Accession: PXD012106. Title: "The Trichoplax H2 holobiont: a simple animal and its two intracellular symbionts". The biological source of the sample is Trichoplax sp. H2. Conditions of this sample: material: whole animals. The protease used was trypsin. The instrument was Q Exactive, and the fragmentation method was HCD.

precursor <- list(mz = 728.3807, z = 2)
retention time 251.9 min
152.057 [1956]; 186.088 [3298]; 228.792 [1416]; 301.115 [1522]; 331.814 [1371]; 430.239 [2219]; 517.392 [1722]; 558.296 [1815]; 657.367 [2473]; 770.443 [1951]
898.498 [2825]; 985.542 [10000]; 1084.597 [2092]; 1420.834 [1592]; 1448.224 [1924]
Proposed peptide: ANADVSGAIVQPASR
Conf.: 0.99
PTMs: none; Chemical formula: C60H102N20O22; Cleavages seen: 8 of 14; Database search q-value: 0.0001; Neutral mass: 1454.747 Da; Stretches of unproven order: A1-N2, A3-D4, G7-A8, P12-R15
Peak assignments:
985.542 y10
186.088 b2
898.498 y9
657.367 y6
430.239 y4
1084.597 y11
770.443 y7
558.296 y5
301.115 internal-NAD